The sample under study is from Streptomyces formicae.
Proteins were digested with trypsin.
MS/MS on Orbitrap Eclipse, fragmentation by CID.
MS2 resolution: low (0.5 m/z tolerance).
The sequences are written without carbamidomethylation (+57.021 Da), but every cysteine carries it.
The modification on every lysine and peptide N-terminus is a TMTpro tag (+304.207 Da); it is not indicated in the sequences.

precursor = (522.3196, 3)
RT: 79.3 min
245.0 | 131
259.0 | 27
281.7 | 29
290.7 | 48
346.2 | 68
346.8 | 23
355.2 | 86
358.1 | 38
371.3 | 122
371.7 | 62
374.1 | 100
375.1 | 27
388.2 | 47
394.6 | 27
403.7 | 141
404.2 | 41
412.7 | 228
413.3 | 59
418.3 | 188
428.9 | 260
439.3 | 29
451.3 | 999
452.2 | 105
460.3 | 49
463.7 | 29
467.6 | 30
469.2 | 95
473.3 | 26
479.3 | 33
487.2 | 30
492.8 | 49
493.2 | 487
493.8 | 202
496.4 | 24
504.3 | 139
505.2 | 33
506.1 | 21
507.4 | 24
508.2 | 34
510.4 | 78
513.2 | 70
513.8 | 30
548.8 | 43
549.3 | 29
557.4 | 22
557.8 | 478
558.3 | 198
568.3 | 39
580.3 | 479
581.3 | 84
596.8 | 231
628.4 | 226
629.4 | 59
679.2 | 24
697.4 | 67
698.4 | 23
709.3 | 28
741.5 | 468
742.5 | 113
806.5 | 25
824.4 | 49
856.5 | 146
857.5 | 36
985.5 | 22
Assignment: LPLIDEEK
ID confidence: confident, 99%
Theoretical neutral mass: 1563.9369 Da
Error: +0.0 ppm
Explained intensity: 68%
Backbone bonds with an ion: 6 of 7
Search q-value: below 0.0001
Organism: Streptomyces formicae
Order taken from the database: P2-L3
Peak labels:
- 290.7: y2^2
- 355.2: y3^2
- 371.3: b4^2
- 403.7: y4-H2O^2
- 412.7: y4^2
- 418.3: b1
- 428.9: b5^2
- 451.3: y1
- 452.2: y1+i
- 469.2: y5^2
- 493.2: b6^2
- 557.8: b7^2
- 580.3: y2
- 581.3: y2+i
- 628.4: b3
- 629.4: b3+i
- 741.5: b4
- 742.5: b4+i
- 824.4: y4
- 856.5: b5
- 857.5: b5+i
- 985.5: b6